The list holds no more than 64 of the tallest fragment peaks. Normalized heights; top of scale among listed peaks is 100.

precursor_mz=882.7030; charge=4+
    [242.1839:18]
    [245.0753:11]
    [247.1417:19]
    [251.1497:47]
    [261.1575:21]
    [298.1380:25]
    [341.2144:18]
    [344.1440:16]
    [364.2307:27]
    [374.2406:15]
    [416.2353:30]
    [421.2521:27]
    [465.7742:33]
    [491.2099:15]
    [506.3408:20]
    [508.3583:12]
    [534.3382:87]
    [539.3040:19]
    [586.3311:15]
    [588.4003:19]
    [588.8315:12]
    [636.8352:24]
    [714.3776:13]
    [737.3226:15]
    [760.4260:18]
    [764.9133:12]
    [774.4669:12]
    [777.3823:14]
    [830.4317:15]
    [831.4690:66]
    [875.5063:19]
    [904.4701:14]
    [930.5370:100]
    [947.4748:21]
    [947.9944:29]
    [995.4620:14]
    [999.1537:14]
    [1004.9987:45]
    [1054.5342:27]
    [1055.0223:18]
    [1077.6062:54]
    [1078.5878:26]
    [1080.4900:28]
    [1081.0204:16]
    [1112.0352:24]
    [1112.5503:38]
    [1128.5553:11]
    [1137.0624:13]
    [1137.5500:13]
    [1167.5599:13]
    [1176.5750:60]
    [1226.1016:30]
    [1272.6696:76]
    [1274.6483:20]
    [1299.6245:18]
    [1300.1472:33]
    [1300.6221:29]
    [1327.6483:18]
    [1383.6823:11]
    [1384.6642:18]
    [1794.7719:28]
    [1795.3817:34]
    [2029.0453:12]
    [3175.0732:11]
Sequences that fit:
1. LHLGIPEAVFVEDVDSFMKQPGNETADTVLKK, probability 0.99
Modifications: none | Elemental formula: C158H251N39O50S | Precursor mass error: -5.3 ppm | Matched intensity: 67% | Bonds covered: 19 of 31 | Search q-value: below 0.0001 | Taxon: Homo sapiens | Neutral mass: 3526.783 Da
Fragment assignments: 242.1839: internal LK | 245.0753: internal ED | 247.1417: internal VF | 251.1497: b2 | 298.1380: internal PEA | 344.1440: internal VED | 364.2307: b3 | 416.2353: b8++ | 421.2521: b4 | 465.7742: b9++ | 491.2099: internal FVED | 506.3408: a5 | 534.3382: b5 | 539.3040: b10++ | 588.4003: y5 | 588.8315: b11++ | 636.8352: y12++ | 760.4260: b7 | 764.9133: y14++ | 774.4669: y7 | 830.4317: y15++ | 831.4690: b8 | 875.5063: y8 | 930.5370: b9 | 947.4748: y17++ | 1004.9987: y18++ | 1054.5342: y19++ | 1077.6062: b10 | 1112.0352: y20++ | 1128.5553: b20++ | 1167.5599: y21-H2O++ | 1176.5750: y21++ | 1226.1016: y22++ | 1272.6696: y12 | 1299.6245: y23++ | 1383.6823: y13-NH3 | 1384.6642: y25++

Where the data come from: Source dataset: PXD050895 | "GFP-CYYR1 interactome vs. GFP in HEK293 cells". Sample: Homo sapiens. Recorded for this sample: strain: HEK293; material: cell lysate; extract: GFP-Trap affinity pull-down. The sample was digested using trypsin. Instrument: Q Exactive HF-X; fragmentation: HCD.